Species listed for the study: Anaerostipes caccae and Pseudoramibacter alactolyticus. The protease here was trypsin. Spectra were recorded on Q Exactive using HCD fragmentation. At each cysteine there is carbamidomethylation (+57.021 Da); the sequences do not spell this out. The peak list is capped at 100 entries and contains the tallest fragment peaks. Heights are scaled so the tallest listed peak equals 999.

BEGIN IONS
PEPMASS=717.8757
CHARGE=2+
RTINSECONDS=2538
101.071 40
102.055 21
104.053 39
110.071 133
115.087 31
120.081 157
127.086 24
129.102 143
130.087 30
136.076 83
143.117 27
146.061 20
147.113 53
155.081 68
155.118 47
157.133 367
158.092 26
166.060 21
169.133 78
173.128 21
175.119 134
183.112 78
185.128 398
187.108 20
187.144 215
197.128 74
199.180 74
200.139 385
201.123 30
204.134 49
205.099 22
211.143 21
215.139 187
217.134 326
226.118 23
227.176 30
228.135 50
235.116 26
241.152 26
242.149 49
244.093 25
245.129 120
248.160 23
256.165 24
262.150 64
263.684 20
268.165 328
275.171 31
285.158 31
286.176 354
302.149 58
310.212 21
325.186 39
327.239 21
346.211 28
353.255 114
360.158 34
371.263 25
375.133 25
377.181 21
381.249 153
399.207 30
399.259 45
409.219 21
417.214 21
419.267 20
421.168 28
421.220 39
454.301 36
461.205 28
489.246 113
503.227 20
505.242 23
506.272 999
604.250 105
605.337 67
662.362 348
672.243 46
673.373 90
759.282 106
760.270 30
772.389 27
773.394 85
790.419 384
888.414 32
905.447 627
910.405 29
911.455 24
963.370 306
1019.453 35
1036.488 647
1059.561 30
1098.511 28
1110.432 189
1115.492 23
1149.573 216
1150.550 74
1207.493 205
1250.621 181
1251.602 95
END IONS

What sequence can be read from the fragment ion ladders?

The precursor at m/z 717.8757 with charge 2+ has a neutral mass of 1433.737 Da.

Reading from the C-terminal end, the y series starts at water plus a proton (19.018):
y1 175.119: +156.101 = R
y2 262.150: +87.031 = S
y3 409.219: +147.069 = F
y4 506.272: +97.053 = P
y5 605.337: +99.065 = V
y6 662.362: +57.025 = G
y7 790.419: +128.057 = Q
y8 905.447: +115.028 = D
y9 1036.488: +131.041 = M
y10 1149.573: +113.085 = L/I
y11 1250.621: +101.048 = T
From: last y ion; to: whole peptide (MH+); difference: 184.12 = a gap that could be A + L/I

b ions, from the N-terminus, starting at a proton (1.007):
b2 185.128: +184.121 = a gap that could be A + L/I
b3 286.176: +101.048 = T
b4 399.259: +113.083 = L/I

Result: {184.121}TLMDQGVPFSR, incomplete where a mass is shown. Leu and Ile weigh the same, so both are written L.

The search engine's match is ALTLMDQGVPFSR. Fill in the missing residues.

AL weighs 184.121, for the gap of 184.121.
Whole peptide: calculated 1433.734 Da, measured 1433.737.

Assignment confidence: 99%
Peak assignments:
ion	m/z
imm. Q	101.071
imm. M	104.053
imm. F	120.081
a2	157.133
y1-NH3	158.092
int VP-CO	169.133
y1	175.119
b2	185.128
int LT-CO	187.144
int VP	197.128
int LT	215.139
int PF-CO	217.134
int DQ	244.093
int PF	245.129
y2	262.150
b3-H2O	268.165
int QGV	285.158
b3	286.176
int LMD	360.158
a4	371.263
int MDQ	375.133
b4-H2O	381.249
b4	399.259
y3	409.219
int TLMD	461.205
y4-NH3	489.246
y4	506.272
y5	605.337
y6	662.362
y7	790.419
y8-NH3	888.414
y8	905.447
y9-NH3	1019.453
y9	1036.488
y10	1149.573
y11	1250.621